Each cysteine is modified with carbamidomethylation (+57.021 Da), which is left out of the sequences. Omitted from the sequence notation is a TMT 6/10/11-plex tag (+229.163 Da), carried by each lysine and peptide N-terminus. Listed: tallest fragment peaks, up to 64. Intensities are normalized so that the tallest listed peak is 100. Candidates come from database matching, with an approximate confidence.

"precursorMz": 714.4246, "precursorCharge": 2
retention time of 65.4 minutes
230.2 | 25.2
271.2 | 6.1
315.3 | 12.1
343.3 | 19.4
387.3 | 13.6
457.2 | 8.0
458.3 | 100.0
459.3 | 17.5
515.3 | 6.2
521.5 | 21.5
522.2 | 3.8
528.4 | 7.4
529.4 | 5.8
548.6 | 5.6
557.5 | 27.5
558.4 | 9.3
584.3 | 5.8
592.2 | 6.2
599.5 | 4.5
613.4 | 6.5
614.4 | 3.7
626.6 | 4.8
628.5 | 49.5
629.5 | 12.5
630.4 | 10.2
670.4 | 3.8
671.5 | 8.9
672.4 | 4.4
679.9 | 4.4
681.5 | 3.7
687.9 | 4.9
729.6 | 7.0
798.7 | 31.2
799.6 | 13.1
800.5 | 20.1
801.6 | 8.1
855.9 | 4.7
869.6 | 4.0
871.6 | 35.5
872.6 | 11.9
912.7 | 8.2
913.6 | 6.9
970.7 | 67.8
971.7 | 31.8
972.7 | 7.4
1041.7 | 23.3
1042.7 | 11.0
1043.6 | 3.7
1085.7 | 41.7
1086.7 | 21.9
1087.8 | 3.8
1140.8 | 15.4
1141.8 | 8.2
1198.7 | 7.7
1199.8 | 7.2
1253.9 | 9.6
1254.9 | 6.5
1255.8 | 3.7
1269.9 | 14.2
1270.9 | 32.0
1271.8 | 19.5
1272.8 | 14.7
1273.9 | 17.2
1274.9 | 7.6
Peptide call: IDVAAVNEVLR
Posterior probability: 0.99
Modifications: only the fixed ones
Molecular formula: C60[13C]4H111N16[15N]O19
Calculated mass: 1426.8347 Da
Error: -0.0 ppm
Intensity explained: 70%
Bonds covered: 10 of 10
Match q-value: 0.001
Protein: Enoyl reductase (ER) domain-containing protein (PECAL_3P28260, A0A8J2SKV6)
Protein positions: 190-200
Precursor neutral mass: 1426.835 Da
Order not shown by the fragments: none
Matched peaks:
230.2 | 25.2 (?)
271.2 | 6.1 (y2-NH3)
315.3 | 12.1 (a1)
343.3 | 19.4 (b1)
387.3 | 13.6 (y3)
457.2 | 8.0 (?)
458.3 | 100.0 (b2)
459.3 | 17.5 (b2 isotope)
515.3 | 6.2 (?)
521.5 | 21.5 (?)
522.2 | 3.8 (?)
528.4 | 7.4 (?)
529.4 | 5.8 (?)
548.6 | 5.6 (?)
557.5 | 27.5 (b3)
558.4 | 9.3 (b3 isotope)
584.3 | 5.8 (?)
592.2 | 6.2 (?)
599.5 | 4.5 (?)
613.4 | 6.5 (y5-NH3)
614.4 | 3.7 (?)
626.6 | 4.8 (?)
628.5 | 49.5 (b4)
629.5 | 12.5 (b4 isotope)
630.4 | 10.2 (y5)
670.4 | 3.8 (?)
671.5 | 8.9 (a5)
672.4 | 4.4 (?)
679.9 | 4.4 (?)
681.5 | 3.7 (b5-H2O)
687.9 | 4.9 (?)
729.6 | 7.0 (y6)
798.7 | 31.2 (b6)
799.6 | 13.1 (b6 isotope)
800.5 | 20.1 (y7)
801.6 | 8.1 (y7 isotope)
855.9 | 4.7 (?)
869.6 | 4.0 (?)
871.6 | 35.5 (y8)
872.6 | 11.9 (y8 isotope)
912.7 | 8.2 (b7)
913.6 | 6.9 (?)
970.7 | 67.8 (y9)
971.7 | 31.8 (y9 isotope)
972.7 | 7.4 (?)
1041.7 | 23.3 (b8)
1042.7 | 11.0 (b8 isotope)
1043.6 | 3.7 (?)
1085.7 | 41.7 (y10)
1086.7 | 21.9 (y10 isotope)
1087.8 | 3.8 (?)
1140.8 | 15.4 (b9)
1141.8 | 8.2 (b9 isotope)
1198.7 | 7.7 (?)
1199.8 | 7.2 (?)
1253.9 | 9.6 (b10)
1254.9 | 6.5 (b10 isotope)
1255.8 | 3.7 (?)
1269.9 | 14.2 (?)
1270.9 | 32.0 (?)
1271.8 | 19.5 (?)
1272.8 | 14.7 (?)
1273.9 | 17.2 (?)
1274.9 | 7.6 (?)

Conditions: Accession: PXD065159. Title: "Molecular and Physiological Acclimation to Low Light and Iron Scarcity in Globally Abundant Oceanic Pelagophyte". The specimen is from Pelagomonas calceolata. Recorded for this sample: strain: CCMP1756; material: cells; medium: Aquil synthetic seawater; mixed conditions: iron replete, deplete and resupply at high and low light, day and night, plus pooled reference; fraction: 10. The proteins had been digested by trypsin. Measured on LTQ Orbitrap Velos (CID). Fragment m/z values are accurate only to about 0.5.